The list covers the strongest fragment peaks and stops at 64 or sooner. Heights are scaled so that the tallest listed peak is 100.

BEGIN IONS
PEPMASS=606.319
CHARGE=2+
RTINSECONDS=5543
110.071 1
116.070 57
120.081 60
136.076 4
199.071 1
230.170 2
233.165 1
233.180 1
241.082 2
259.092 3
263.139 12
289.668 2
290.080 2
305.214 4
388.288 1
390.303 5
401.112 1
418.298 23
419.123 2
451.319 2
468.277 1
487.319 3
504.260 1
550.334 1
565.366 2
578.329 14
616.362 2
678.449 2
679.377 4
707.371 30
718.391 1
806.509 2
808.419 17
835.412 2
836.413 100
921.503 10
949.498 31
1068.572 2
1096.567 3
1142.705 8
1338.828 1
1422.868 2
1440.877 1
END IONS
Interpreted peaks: 116.070 is y1 | 120.081 is imm(F) | 241.082 is EE-H2O internal | 259.092 is EE internal | 263.139 is y2 | 290.080 is C(cam)E internal | 305.214 is cleaved tag | 390.303 is a1 | 401.112 is C(cam)EE-H2O internal | 418.298 is b1 | 419.123 is C(cam)EE internal | 550.334 is a2 | 578.329 is b2 | 679.377 is a3 | 707.371 is b3 | 808.419 is a4 | 836.413 is b4 | 921.503 is a5 | 949.498 is b5 | 1068.572 is a6 | 1096.567 is b6
Call: (tmtpro)-IC(cam)EELFP
Estimated confidence: very high
PTMs: a TMTpro tag on the N-terminus and carbamidomethylation on C2
Chemical formula: C49[13C]7H87N9[15N]2O16S
Backbone bonds with an ion: 6 of 6
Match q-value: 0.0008
Protein: Phosphomannomutase (Pmm2, B5DF46)
Protein positions: 236-242
Species: Rattus norvegicus
Residues whose order the peaks leave open: none

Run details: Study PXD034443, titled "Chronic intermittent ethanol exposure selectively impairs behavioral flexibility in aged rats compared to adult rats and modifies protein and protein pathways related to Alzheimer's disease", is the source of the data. The specimen is from Rattus norvegicus. The sample: material: hippocampus; time: aged (70 weeks old at start); tmt mix: ethanol gavage and water gavage rats; fraction: 20. Proteolysis: trypsin. Spectra were acquired on Q Exactive HF.